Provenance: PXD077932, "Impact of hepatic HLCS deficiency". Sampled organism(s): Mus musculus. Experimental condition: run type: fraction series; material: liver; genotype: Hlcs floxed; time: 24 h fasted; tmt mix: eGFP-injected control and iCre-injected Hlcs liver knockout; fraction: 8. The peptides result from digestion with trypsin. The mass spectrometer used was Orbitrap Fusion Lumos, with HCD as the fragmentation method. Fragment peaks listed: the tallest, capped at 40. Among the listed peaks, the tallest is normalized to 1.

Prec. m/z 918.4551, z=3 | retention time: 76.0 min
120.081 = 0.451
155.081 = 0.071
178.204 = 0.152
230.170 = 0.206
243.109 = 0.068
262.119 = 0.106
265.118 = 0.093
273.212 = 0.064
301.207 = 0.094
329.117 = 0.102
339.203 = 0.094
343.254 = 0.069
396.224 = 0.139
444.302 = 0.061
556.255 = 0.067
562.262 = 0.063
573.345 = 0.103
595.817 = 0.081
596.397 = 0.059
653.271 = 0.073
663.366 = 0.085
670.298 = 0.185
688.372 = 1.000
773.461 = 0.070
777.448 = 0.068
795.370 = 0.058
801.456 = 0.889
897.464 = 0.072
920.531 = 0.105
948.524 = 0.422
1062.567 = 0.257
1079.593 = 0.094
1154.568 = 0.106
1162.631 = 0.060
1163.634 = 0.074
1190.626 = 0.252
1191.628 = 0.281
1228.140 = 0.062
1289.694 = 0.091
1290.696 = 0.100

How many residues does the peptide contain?
22 residues in total.

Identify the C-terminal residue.
Tyrosine, written Y.

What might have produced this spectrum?
[+229.1629]-LTEDLFNQVPGIQC[+57.0215]NPLQGAM[+15.9949]Y
Certainty: secure, 99%

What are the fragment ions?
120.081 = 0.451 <immonium F>
155.081 = 0.071 <internal PG>
178.204 = 0.152 <?>
230.170 = 0.206 <tag ion>
243.109 = 0.068 <internal NQ>
262.119 = 0.106 <internal FN>
265.118 = 0.093 <y2-CH4SO+>
273.212 = 0.064 <?>
301.207 = 0.094 <?>
329.117 = 0.102 <y2+>
339.203 = 0.094 <internal PLQ>
343.254 = 0.069 <b1+>
396.224 = 0.139 <internal PGIQ>
444.302 = 0.061 <b2+>
556.255 = 0.067 <internal PGIQC[+57.0215]>
562.262 = 0.063 <?>
573.345 = 0.103 <b3+>
595.817 = 0.081 <?>
596.397 = 0.059 <?>
653.271 = 0.073 <?>
663.366 = 0.085 <?>
670.298 = 0.185 <internal PGIQC[+57.0215]N>
688.372 = 1.000 <b4+>
773.461 = 0.070 <a5+>
777.448 = 0.068 <?>
795.370 = 0.058 <y7+>
801.456 = 0.889 <b5+>
897.464 = 0.072 <?>
920.531 = 0.105 <a6+>
948.524 = 0.422 <b6+>
1062.567 = 0.257 <b7+>
1079.593 = 0.094 <?>
1154.568 = 0.106 <?>
1162.631 = 0.060 <a8+>
1163.634 = 0.074 <a8+ 13C>
1190.626 = 0.252 <b8+>
1191.628 = 0.281 <b8+ 13C>
1228.140 = 0.062 <?>
1289.694 = 0.091 <b9+>
1290.696 = 0.100 <b9+ 13C>

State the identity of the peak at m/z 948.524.
That peak, m/z 948.524, is b6+: the first 6 residues (LTEDLF), charge 1+.

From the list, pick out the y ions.
y2 and y7.

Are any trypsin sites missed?
No, none.